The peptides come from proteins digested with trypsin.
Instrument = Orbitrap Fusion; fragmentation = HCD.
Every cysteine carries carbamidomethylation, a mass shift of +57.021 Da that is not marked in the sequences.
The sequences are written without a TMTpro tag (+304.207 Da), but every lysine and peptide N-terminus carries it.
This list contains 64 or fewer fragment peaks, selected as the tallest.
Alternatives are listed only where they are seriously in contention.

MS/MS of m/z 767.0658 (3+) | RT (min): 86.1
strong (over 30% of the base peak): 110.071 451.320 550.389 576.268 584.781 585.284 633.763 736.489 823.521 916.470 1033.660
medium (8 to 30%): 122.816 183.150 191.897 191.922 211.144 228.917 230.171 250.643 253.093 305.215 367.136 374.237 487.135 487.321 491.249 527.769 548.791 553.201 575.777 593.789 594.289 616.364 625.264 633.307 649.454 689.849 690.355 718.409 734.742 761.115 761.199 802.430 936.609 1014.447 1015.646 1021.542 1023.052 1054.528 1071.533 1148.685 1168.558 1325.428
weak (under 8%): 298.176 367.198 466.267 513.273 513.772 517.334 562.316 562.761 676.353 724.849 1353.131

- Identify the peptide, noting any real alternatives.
  S(+79.97)LEGENHDPLSSVVK
Probability correct: 0.99
Competing matches: none in contention

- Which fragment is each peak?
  {"imm. H": 110.071, "internal PL-CO": 183.150, "internal PL": 211.144, "internal HD": 253.093, "internal PLS": 298.176, "cleaved tag": 305.215, "internal NHD": 367.136, "y1": 451.320, "b2-H3PO4": 487.321, "y7++": 517.334, "y2": 550.389, "b8-H3PO4++": 584.781, "b8-H3PO4++ isotope": 585.284, "b3-H3PO4": 616.364, "b9-H3PO4++": 633.307, "y3": 649.454, "b10-H3PO4++": 689.849, "b10-H3PO4++ isotope": 690.355, "y4": 736.489, "b5-H3PO4": 802.430, "y5": 823.521, "b6-H3PO4": 916.470, "y6": 936.609, "b6": 1014.447, "y7-H2O": 1015.646, "y7": 1033.660, "y8": 1148.685, "b8-H3PO4": 1168.558}